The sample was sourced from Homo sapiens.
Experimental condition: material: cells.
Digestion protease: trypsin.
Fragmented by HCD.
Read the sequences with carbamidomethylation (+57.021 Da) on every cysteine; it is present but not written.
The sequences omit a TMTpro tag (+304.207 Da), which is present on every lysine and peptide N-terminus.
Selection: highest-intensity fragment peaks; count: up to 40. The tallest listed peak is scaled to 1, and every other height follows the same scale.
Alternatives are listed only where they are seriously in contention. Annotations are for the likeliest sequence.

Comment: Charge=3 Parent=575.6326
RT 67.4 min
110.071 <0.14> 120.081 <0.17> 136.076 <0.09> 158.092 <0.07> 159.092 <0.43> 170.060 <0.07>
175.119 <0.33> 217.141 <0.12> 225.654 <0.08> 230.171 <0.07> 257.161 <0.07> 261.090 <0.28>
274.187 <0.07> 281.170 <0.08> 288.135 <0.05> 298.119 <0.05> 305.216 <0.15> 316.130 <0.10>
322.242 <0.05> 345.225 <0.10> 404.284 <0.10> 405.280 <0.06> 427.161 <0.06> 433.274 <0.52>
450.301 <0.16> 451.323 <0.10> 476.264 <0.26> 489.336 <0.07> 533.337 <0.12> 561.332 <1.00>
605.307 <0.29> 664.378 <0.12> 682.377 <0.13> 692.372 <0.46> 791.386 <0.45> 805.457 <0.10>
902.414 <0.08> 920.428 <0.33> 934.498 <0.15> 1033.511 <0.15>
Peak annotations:
175.119	y1
274.187	y2
345.225	y3
476.264	y4
605.307	y5
791.386	y6
920.428	y7
1033.511	y8
433.274	b1
561.332	b2
692.372	b3
805.457	b4
934.498	b5
158.092	y1-17
257.161	y2-17
902.414	y7-18
405.280	a1
533.337	a2
664.378	a3
261.090	int EM
288.135	int EW-28
298.119	int EW-18
316.130	int EW
159.092	immonium W
305.216	whole tag
Proposed sequence: QQMLEWEMAVR
Assignment confidence: 0.99
Mods: only the fixed ones; Formula: C69[13C]7H122N18[15N]2O21S2; Calculated mass: 1723.8710 Da; Error: +2.9 ppm; Explained intensity: 80%; From protein: Spectrin beta chain, non-erythrocytic 2 (SPTBN2, O15020); Protein's organism: Homo sapiens; Precursor neutral mass: 1723.876 Da; Residues whose order the peaks leave open: none